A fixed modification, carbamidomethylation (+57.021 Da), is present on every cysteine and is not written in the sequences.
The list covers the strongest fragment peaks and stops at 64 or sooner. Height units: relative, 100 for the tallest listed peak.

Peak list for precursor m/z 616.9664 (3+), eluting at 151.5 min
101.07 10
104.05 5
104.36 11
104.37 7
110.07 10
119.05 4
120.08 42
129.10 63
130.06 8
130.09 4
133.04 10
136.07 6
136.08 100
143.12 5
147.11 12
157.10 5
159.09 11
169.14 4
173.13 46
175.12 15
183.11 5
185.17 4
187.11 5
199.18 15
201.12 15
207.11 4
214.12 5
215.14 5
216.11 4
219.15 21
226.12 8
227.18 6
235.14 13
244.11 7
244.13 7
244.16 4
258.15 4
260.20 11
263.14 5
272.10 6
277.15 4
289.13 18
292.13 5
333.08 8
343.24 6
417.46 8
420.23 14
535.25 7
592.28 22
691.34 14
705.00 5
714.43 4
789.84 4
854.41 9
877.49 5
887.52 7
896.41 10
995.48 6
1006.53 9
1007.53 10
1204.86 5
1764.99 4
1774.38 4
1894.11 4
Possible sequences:
1) VFDKYQDVYVGDCKL - 0.99
PTMs: only the fixed ones
Theoretical neutral mass: 1847.8764 Da
Mass error: +0.5 ppm
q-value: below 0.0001
From protein: Receptor family ligand-binding protein (L490_4244, A0ABR4RI99)
Protein positions: 373-387
Taxon: Bordetella bronchiseptica
Residues whose order the peaks leave open: V1-D7, K14-L15
Peaks accounted for:
101.07  immonium Q
120.08  immonium F
133.04  immonium C(cam)
136.08  immonium Y
219.15  a2
260.20  y2
333.08  int(GDC)
420.23  y3
535.25  y4
592.28  y5
691.34  y6
854.41  y7
896.41  b7
995.48  b8

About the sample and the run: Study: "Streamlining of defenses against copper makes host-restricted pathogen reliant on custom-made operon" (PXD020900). The biological source of the sample is Bordetella bronchiseptica. Peptides were generated by digestion with trypsin. Instrument of acquisition: Q Exactive.